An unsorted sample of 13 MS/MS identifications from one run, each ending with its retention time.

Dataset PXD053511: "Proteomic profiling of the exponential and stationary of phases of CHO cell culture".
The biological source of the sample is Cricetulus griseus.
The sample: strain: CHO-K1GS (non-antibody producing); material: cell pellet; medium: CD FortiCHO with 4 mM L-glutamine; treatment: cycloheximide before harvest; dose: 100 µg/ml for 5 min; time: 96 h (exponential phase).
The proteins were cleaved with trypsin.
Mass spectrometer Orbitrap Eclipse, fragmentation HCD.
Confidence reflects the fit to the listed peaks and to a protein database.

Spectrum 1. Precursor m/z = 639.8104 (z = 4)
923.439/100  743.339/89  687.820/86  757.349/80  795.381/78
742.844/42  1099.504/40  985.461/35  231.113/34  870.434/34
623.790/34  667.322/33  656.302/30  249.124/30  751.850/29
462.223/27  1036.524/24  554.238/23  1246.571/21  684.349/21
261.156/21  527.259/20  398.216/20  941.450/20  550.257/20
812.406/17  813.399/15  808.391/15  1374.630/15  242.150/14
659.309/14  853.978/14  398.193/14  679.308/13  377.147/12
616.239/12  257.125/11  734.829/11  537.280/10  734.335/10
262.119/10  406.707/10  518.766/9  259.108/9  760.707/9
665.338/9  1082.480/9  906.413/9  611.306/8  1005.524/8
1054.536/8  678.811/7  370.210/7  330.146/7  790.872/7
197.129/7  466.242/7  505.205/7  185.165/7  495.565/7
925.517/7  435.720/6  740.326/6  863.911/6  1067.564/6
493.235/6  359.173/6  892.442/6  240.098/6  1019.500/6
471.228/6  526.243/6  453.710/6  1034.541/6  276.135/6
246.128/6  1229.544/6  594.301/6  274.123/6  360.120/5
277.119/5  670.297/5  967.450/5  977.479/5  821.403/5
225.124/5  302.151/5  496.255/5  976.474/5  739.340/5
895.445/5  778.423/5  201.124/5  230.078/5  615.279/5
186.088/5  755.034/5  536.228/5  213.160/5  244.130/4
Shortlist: {"EFASHLQQLQGAFNDLTEEHNK": 0.99}
Ions assigned:
mz,ion
186.088,int(QG)
230.078,int(ND)
242.150,int(LQ)
244.130,y2-NH3
249.124,a2
257.125,int(QQ)
259.108,b2-H2O
261.156,y2
262.119,int(FN)
276.135,int(GAF)
277.119,b2
330.146,b3-H2O
370.210,int(LQQ)
377.147,int(FND)
398.193,b7-H2O^2
398.216,y3
435.720,y7^2
462.223,b8-H2O^2
466.242,int(SHLQ)
471.228,b8^2
493.235,y8^2
518.766,b9-H2O^2
527.259,y4
550.257,y9^2
554.238,b5-H2O
611.306,b11-H2O^2
615.279,y10-NH3^2
623.790,y10^2
656.302,y5
659.309,y11^2
667.322,b6-H2O
678.811,y12-H2O^2
679.308,y12-NH3^2
687.820,y12^2
739.340,y6-H2O
740.326,y6-NH3
742.844,y13-H2O^2
743.339,y13-NH3^2
751.850,y13^2
757.349,y6
760.707,y20^3
795.381,b7-H2O
808.391,y14^2
813.399,b7
863.911,y15-NH3^2
870.434,y7
923.439,b8-H2O
941.450,b8
967.450,y8-H2O
985.461,y8
1036.524,b9-H2O
1054.536,b9
1082.480,y9-NH3
1099.504,y9
1229.544,y10-NH3
1246.571,y10
1374.630,y12
Elution time: 75.7 minutes

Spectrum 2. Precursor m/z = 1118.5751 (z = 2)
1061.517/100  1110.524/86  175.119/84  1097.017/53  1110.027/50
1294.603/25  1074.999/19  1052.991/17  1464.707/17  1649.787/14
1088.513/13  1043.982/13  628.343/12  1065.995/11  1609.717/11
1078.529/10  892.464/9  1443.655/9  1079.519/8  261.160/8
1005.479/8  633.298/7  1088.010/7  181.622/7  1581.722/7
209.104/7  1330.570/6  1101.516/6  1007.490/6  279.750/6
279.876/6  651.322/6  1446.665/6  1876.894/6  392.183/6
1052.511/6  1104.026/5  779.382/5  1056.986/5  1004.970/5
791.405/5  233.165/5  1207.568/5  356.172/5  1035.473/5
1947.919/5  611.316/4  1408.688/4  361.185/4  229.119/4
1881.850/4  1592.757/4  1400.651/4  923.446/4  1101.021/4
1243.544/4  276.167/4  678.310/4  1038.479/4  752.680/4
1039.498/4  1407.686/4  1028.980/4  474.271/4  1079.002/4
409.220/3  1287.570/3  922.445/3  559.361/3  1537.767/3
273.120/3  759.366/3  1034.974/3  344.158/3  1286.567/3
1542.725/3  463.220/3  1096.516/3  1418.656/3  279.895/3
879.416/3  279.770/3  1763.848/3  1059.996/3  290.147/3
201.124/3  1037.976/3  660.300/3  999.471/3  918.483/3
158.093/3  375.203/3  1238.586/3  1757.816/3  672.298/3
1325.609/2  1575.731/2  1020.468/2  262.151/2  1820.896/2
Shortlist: {"LFVGGLGQGISEADLQNQFSR": 0.99}
Ions assigned:
mz,ion
158.093,y1-NH3
175.119,y1
233.165,a2
261.160,b2
262.151,y2
361.185,int(FVGG)
409.220,y3
474.271,b5
651.322,y5
779.382,y6
892.464,y7
1007.490,y8
1078.529,y9
1207.568,y10
1294.603,y11
1407.686,y12
1408.688,y12+i
1464.707,y13
1575.731,y14-NH3
1592.757,y14
1649.787,y15
Elution time: 91.7 minutes

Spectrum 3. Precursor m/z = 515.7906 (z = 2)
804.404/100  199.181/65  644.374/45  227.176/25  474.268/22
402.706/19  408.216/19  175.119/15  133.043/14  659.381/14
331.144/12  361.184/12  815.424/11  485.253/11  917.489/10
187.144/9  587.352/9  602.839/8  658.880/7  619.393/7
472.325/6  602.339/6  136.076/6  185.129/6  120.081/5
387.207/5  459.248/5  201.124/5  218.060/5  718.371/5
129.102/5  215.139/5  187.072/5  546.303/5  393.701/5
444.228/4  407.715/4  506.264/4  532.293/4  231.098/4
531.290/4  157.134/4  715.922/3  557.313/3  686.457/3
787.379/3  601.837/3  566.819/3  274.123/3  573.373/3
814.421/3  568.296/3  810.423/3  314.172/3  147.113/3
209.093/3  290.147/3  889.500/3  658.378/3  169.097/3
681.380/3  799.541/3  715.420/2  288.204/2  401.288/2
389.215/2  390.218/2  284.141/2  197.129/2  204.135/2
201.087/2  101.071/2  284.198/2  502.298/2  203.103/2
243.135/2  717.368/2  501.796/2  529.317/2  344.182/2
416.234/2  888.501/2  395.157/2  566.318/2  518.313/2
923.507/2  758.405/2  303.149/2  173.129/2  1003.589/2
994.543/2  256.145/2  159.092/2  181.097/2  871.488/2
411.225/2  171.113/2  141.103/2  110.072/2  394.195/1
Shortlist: {"LLC[+57.0215]GLLADR": 0.99}
Ions assigned:
mz,ion
133.043,C(cam) immonium
157.134,int(LA-CO)
171.113,int(GL)
175.119,y1
185.129,int(LA)
187.072,int(AD)
199.181,a2
218.060,int(C[+57.0215]G)
227.176,b2
274.123,int(LC[+57.0215])
284.198,int(GLL)
290.147,y2
331.144,int(LC[+57.0215]G)
361.184,y3
387.207,b3
393.701,y7-H2O^2
394.195,y7-NH3^2
402.706,y7^2
416.234,a4
444.228,b4
459.248,y8^2
474.268,y4
529.317,a5
557.313,b5
587.352,y5
644.374,y6
787.379,y7-NH3
804.404,y7
917.489,y8
Elution time: 66.3 minutes

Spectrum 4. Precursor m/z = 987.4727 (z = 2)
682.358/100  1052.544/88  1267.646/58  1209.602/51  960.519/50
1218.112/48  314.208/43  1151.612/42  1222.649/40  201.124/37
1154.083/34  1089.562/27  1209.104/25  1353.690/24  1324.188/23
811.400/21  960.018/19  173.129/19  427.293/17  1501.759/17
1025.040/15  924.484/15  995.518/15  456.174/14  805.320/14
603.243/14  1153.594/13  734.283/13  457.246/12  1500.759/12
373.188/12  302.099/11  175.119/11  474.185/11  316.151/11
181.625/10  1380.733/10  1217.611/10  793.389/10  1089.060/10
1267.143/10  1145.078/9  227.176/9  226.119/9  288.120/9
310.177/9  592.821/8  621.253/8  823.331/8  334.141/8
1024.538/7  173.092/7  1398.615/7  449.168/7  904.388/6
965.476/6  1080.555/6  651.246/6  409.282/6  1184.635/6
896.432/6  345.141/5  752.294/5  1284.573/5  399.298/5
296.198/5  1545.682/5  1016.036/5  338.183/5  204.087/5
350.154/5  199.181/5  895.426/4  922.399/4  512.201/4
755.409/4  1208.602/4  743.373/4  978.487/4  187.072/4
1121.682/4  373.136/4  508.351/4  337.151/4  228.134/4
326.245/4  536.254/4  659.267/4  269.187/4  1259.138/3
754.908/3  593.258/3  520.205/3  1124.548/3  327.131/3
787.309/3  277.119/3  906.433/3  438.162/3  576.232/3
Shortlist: {"TADGEFMAVGAIEPQFYK": 0.99}
Ions assigned:
mz,ion
173.092,b2
228.134,int(AVG)
288.120,b3
302.099,int(DGE)
310.177,y2
327.131,b4-H2O
334.141,int(GEF)
345.141,b4
350.154,int(FMA)
373.136,int(ADGE)
373.188,int(PQF)
449.168,int(DGEF)
456.174,b5-H2O
457.246,y3
474.185,b5
536.254,int(PQFY)
593.258,a6
603.243,b6-H2O
621.253,b6
682.358,y5
734.283,b7-H2O
752.294,b7
793.389,y6-H2O
805.320,b8-H2O
811.400,y6
823.331,b8
904.388,b9-H2O
922.399,b9
924.484,y7
978.487,y8-NH3
995.518,y8
1052.544,y9
1151.612,y10
1222.649,y11
1353.690,y12
1500.759,y13
1501.759,y13+i
Elution time: 89.7 minutes

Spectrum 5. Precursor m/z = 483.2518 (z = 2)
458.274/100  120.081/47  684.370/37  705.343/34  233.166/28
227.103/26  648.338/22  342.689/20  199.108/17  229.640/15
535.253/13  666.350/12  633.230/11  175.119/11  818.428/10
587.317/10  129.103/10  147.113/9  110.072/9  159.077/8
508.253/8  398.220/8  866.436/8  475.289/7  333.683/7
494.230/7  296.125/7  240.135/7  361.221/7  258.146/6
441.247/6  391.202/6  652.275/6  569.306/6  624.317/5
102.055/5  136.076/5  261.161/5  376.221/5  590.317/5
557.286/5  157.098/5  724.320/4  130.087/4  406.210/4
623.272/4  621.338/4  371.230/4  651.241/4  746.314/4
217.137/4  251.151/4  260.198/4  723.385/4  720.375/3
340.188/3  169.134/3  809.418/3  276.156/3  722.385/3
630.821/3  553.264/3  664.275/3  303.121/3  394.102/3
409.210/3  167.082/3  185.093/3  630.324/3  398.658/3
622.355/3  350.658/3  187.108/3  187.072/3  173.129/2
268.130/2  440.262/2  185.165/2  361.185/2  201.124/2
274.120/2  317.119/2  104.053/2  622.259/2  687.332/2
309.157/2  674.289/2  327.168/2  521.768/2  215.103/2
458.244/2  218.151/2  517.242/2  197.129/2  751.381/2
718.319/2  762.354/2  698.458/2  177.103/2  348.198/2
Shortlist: {"FLDDVGTAK": 0.99}
Ions assigned:
mz,ion
120.081,F immonium
129.103,y1-H2O
130.087,y1-NH3
147.113,y1
201.124,y2-NH3
218.151,y2
233.166,a2
240.135,int(VGT-H2O)
258.146,int(VGT)
261.161,b2
376.221,y4
475.289,y5
590.317,y6
687.332,y7-H2O
705.343,y7
818.428,y8
Probable co-eluting peptide: VGSTIFGER, charge 2, m/z 483.26; its peaks: b2 157.098, y1 175.119, y3 361.185, y4 508.253, y5 621.338, y6 722.385, y7 809.418, y8 866.436
Elution time: 42.5 minutes

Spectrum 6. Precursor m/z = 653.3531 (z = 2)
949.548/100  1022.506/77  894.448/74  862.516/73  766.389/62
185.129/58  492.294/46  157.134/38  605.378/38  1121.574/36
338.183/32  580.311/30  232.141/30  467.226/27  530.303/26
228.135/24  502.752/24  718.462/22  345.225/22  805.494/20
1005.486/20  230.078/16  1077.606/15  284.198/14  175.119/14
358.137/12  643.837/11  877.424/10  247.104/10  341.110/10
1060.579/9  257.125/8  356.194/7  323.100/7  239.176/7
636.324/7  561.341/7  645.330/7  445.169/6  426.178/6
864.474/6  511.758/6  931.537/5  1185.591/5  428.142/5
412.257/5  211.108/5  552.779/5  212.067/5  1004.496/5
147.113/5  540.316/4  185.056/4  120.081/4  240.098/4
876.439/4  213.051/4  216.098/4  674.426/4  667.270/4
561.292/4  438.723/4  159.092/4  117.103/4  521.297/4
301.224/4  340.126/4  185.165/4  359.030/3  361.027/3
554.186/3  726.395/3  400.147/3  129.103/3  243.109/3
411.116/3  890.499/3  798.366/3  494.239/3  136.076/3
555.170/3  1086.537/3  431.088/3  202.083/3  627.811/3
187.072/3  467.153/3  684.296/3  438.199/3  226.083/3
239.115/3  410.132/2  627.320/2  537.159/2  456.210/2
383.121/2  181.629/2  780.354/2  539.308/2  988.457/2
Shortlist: {"ALVQQWLEYR": 0.99}
Ions assigned:
mz,ion
136.076,Y immonium
157.134,a2
159.092,W immonium
175.119,y1
185.129,b2
228.135,int(VQ)
257.125,int(QQ)
284.198,b3
338.183,y2
356.194,int(VQQ)
412.257,b4
438.723,y6-H2O^2
467.226,y3
502.752,y7-H2O^2
511.758,y7^2
540.316,b5
552.779,y8-NH3^2
561.292,y8^2
580.311,y4
726.395,b6
766.389,y5
876.439,y6-H2O
877.424,y6-NH3
894.448,y6
1004.496,y7-H2O
1005.486,y7-NH3
1022.506,y7
1121.574,y8
Probable co-eluting peptide: DNQSGSLLFIGR, charge 2, m/z 653.84; its peaks: b2 230.078, y2 232.141, y3 345.225, b3 358.137, b4 445.169, y4 492.294, y5 605.378, y6 718.462, y7 805.494, y8 862.516, y9 949.548, y10 1077.606
Elution time: 76.6 minutes

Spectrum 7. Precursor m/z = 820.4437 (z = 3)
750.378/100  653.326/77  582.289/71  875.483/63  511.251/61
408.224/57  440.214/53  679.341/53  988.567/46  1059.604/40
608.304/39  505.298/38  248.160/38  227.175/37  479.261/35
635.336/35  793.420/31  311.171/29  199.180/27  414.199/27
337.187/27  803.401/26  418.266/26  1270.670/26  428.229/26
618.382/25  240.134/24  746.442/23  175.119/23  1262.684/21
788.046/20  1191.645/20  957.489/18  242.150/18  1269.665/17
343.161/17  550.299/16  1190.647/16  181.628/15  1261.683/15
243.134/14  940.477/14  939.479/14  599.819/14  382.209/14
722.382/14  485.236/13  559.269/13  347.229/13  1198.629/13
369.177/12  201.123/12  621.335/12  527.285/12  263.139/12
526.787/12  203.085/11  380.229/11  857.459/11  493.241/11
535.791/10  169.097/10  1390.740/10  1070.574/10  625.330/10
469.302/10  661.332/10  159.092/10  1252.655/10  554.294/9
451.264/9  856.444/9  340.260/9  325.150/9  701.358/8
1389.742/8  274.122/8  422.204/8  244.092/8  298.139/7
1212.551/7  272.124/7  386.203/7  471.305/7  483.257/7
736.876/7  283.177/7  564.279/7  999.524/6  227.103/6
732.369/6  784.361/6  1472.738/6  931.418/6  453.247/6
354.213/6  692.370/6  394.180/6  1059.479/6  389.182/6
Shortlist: {"LLLESGNETLQAMALEQISAVTK": 0.99}
Ions assigned:
mz,ion
199.180,a2
201.123,y4-NH3^2
227.175,b2
248.160,y2
274.122,int(AMA)
340.260,b3
347.229,y3
418.266,y4
469.302,b4
505.298,y5
618.382,y6
746.442,y7
856.444,b8
875.483,y8
939.479,b9-H2O
940.477,b9-H2O+i
957.489,b9
988.567,y9
1059.604,y10
1070.574,b10
1190.647,y11
1191.645,y11+i
1198.629,b11
1261.683,y12
1262.684,y12+i
1269.665,b12
1270.670,b12+i
1389.742,y13
1390.740,y13+i
Elution time: 111.7 minutes

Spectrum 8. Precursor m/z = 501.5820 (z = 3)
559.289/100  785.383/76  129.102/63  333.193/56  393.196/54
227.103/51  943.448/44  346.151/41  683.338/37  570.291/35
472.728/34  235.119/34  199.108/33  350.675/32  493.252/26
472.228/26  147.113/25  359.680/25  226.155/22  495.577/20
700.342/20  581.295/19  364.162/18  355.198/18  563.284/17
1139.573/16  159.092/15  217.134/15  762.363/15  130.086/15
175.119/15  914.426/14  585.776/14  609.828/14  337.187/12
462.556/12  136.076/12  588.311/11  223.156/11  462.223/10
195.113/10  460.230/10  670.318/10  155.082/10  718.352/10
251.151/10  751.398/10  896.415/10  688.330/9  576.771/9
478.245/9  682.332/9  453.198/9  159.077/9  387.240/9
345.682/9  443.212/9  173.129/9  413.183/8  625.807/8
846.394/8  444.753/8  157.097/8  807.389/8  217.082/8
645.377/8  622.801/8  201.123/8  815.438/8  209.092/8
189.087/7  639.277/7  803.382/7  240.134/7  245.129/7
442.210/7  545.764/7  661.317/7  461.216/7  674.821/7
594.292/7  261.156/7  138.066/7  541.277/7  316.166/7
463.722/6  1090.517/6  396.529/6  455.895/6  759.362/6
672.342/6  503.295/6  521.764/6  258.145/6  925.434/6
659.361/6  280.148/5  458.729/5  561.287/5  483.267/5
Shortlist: {"HPEPKEPEPEWK": 0.99}
Ions assigned:
mz,ion
129.102,y1-H2O
130.086,y1-NH3
147.113,y1
159.092,W immonium
199.108,int(PE-CO)
209.092,int(PE-H2O)
226.155,int(PK)
227.103,int(PE)
235.119,b2
240.134,int(KE-H2O)
258.145,int(KE)
280.148,y4^2
316.166,y2-NH3
333.193,y2
337.187,int(EPK-H2O)
346.151,b3-H2O
350.675,b6-H2O^2
355.198,int(EPK)
359.680,b6^2
364.162,b3
393.196,y6^2
413.183,int(PEW)
453.198,int(EPEP)
455.895,y11^3
461.216,b4
463.722,b8-H2O^2
472.728,b8^2
495.577,prec-H2O^3
521.764,y8^2
541.277,y4-H2O
559.289,y4
561.287,y9-H2O^2
570.291,y9^2
576.771,b10-H2O^2
581.295,int(PEPKE)
585.776,b10^2
625.807,y10-H2O^2
639.277,int(PEPEW)
670.318,y5-H2O
674.821,y11-NH3^2
683.338,y11^2
688.330,y5
700.342,b6-H2O
718.352,b6
785.383,y6
896.415,y7-H2O
914.426,y7
1139.573,y9
Elution time: 24.6 minutes

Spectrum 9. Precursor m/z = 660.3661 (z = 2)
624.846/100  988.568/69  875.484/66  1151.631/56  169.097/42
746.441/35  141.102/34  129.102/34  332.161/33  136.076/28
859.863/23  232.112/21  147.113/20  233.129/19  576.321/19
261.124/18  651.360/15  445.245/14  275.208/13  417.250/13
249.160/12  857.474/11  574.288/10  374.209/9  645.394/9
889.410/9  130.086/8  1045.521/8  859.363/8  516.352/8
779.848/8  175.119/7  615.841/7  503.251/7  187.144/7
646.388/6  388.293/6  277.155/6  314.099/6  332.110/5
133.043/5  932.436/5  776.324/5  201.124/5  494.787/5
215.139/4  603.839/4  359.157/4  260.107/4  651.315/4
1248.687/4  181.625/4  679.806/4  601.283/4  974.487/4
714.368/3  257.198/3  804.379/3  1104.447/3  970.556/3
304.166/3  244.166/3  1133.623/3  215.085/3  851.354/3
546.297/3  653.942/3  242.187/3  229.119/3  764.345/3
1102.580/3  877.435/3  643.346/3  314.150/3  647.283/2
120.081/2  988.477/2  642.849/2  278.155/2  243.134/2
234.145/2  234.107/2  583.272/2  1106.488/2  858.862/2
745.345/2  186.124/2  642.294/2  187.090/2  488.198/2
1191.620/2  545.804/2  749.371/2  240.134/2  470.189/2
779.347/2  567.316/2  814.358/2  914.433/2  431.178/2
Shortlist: {"APYLETEQLKK": 0.99}
Ions assigned:
mz,ion
129.102,y1-H2O
130.086,y1-NH3
136.076,Y immonium
141.102,a2
147.113,y1
169.097,b2
215.139,int(LE-CO)
233.129,int(PY-CO)
242.187,int(LK)
243.134,int(LE)
249.160,int(YL-CO)
257.198,y2-H2O
261.124,int(PY)
275.208,y2
277.155,int(YL)
304.166,a3
314.150,b3-H2O
332.161,b3
359.157,int(TEQ)
374.209,int(PYL)
388.293,y3
417.250,a4
445.245,b4
488.198,int(ETEQ)
494.787,y8^2
503.251,int(PYLE)
516.352,y4
546.297,a5
567.316,y9-H2O^2
574.288,b5
576.321,y9^2
615.841,y10-H2O^2
624.846,y10^2
645.394,y5
651.360,prec-H2O^2
746.441,y6
804.379,b7
857.474,y7-H2O
875.484,y7
914.433,b8-H2O
932.436,b8
970.556,y8-H2O
988.568,y8
1045.521,b9
1133.623,y9-H2O
1151.631,y9
1248.687,y10
Elution time: 33.3 minutes

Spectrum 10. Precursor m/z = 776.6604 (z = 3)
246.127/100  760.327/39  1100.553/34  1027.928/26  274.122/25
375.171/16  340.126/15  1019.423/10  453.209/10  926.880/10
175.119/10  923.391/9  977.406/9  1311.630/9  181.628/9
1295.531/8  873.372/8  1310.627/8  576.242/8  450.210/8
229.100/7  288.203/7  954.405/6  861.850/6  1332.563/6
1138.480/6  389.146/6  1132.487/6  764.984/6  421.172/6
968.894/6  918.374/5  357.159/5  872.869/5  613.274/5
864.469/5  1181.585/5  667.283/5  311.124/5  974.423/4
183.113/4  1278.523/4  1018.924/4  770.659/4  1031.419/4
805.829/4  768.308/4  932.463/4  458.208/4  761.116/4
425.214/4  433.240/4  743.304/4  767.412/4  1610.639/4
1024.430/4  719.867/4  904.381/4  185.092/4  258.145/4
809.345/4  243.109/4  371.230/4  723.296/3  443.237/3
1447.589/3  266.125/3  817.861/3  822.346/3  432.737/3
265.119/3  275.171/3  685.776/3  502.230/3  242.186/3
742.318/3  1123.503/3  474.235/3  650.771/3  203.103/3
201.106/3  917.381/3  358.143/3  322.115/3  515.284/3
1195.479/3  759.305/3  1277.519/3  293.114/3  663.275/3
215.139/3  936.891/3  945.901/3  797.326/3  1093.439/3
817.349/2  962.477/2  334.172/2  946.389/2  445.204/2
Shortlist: {"C[+57.0215]LTTNQYDGHNTYPSHQYE": 0.99}
Ions assigned:
mz,ion
185.092,int(PS)
203.103,int(TT)
215.139,int(LT)
243.109,int(NQ)
246.127,a2
265.119,int(TY)
266.125,int(HQ)
274.122,b2
293.114,y2-H2O
311.124,y2
357.159,b3-H2O
375.171,b3
421.172,y3-H2O
445.204,int(TTNQ)
450.210,int(PSHQ)
458.208,b4-H2O
576.242,y4
613.274,int(PSHQY)
663.275,y5
742.318,y6-H2O
743.304,y6-NH3
760.327,y6
770.659,prec-H2O^3
805.829,y13^2
918.374,y15-NH3^2
923.391,y7
926.880,y15^2
936.891,b16-NH3^2
968.894,y16-NH3^2
977.406,y16^2
1018.924,y17-H2O^2
1019.423,y17-NH3^2
1024.430,y8
1027.928,y17^2
1138.480,y9
1332.563,y11
1447.589,y12
1610.639,y13
Elution time: 37.1 minutes

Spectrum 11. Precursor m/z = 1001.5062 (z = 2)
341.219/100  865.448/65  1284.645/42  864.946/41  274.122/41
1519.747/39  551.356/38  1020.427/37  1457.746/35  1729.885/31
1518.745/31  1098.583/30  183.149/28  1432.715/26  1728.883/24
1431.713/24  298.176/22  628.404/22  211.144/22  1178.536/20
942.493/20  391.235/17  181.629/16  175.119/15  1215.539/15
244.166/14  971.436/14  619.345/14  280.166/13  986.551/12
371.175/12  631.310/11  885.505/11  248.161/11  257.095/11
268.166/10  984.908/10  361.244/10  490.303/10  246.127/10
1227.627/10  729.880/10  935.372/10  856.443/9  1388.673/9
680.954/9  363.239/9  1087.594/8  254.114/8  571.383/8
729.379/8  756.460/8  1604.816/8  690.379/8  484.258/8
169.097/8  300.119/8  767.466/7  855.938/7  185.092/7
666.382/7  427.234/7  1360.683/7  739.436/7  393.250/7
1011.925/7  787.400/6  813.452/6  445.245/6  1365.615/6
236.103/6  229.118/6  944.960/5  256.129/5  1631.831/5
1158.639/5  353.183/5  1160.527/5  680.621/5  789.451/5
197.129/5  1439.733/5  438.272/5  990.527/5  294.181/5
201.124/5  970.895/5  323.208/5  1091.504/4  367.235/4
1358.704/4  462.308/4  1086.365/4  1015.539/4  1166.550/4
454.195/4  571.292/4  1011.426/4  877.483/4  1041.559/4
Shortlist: {"LC[+57.0215]PLSFGEGVEFDPLPPK": 0.99}
Ions assigned:
mz,ion
244.166,y2
246.127,a2
274.122,b2
280.166,int(PLS-H2O)
298.176,int(PLS)
323.208,y3-H2O
341.219,y3
371.175,b3
445.245,int(PLSF)
484.258,b4
551.356,y5
571.292,b5
631.310,int(PLSFGE)
666.382,y6
813.452,y7
855.938,y16-H2O^2
856.443,y16-H2O^2+i
864.946,y16^2
865.448,y16^2+i
942.493,y8
944.960,y17^2
1041.559,y9
1098.583,y10
1227.627,y11
1284.645,y12
1431.713,y13
1432.715,y13+i
1518.745,y14
1519.747,y14+i
1631.831,y15
1728.883,y16
1729.885,y16+i
Elution time: 98.9 minutes

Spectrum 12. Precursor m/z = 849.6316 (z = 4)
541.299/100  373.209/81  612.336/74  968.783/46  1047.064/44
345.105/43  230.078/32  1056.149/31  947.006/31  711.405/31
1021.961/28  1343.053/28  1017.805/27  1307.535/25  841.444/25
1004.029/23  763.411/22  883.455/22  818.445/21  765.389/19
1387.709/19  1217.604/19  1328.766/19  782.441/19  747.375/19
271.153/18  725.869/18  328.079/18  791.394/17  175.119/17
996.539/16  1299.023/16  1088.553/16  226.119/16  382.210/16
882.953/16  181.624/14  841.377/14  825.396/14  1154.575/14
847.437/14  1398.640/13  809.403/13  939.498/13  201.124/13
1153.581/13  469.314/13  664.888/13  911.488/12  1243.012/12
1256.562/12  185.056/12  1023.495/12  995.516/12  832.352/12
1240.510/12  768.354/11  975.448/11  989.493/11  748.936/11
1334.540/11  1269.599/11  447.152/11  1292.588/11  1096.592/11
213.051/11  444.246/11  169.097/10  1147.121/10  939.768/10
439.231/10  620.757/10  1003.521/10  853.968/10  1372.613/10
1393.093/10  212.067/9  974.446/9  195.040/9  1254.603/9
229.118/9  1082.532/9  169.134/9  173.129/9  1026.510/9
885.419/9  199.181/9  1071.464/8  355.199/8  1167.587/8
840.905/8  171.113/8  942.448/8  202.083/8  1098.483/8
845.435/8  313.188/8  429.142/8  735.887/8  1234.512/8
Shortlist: {"DNDFSYRPNMIC[+57.0215]SFLHENEDEAVAPAPEK": 0.99}
Ions assigned:
mz,ion
169.097,int(AP)
171.113,int(AV)
202.083,a2
212.067,b2-H2O
213.051,b2-NH3
230.078,b2
271.153,y5^2
328.079,b3-NH3
345.105,b3
355.199,y3-H2O
373.209,y3
444.246,y4
541.299,y5
612.336,y6
620.757,b10^2
711.405,y7
768.354,y14^2
782.441,y8
885.419,y23^3
911.488,y9
939.768,y24^3
968.783,y25^3
1017.805,y26^3
1021.961,y18^2
1026.510,y10
1056.149,y27^3
1234.512,b20-NH3^2
1240.510,b10
1243.012,b20^2
1269.599,y12
1299.023,b21-NH3^2
1307.535,b21^2
1334.540,b22-NH3^2
1343.053,b22^2
1398.640,y13
Elution time: 83.5 minutes

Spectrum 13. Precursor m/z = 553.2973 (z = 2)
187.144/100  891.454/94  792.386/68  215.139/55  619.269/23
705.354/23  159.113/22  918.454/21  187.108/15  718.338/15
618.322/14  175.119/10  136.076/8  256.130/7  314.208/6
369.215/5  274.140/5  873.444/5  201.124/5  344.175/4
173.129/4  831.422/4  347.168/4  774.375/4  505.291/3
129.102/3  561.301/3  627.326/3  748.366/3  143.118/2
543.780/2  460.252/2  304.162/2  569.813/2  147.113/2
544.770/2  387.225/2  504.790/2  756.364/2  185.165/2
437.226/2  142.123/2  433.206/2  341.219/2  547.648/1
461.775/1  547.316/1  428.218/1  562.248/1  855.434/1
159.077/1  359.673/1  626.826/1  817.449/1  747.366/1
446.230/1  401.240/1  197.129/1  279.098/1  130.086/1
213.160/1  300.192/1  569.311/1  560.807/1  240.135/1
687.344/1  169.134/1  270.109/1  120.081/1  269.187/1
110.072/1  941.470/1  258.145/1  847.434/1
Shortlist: {"TIVSSGTLGDR": 0.99}
Ions assigned:
mz,ion
159.077,int(GT)
159.113,int(VS-CO)
175.119,y1
185.165,int(IV-CO)
187.108,int(VS)
187.144,a2
197.129,b2-H2O
213.160,int(IV)
215.139,b2
256.130,int(VSS-H2O)
274.140,int(VSS)
300.192,int(IVS)
314.208,b3
344.175,y7-H2O^2
347.168,y3
387.225,int(IVSS)
401.240,b4
437.226,y9-H2O^2
446.230,y9^2
460.252,y4
561.301,y5
618.322,y6
687.344,y7-H2O
705.354,y7
774.375,y8-H2O
792.386,y8
873.444,y9-H2O
891.454,y9
Elution time: 35.5 minutes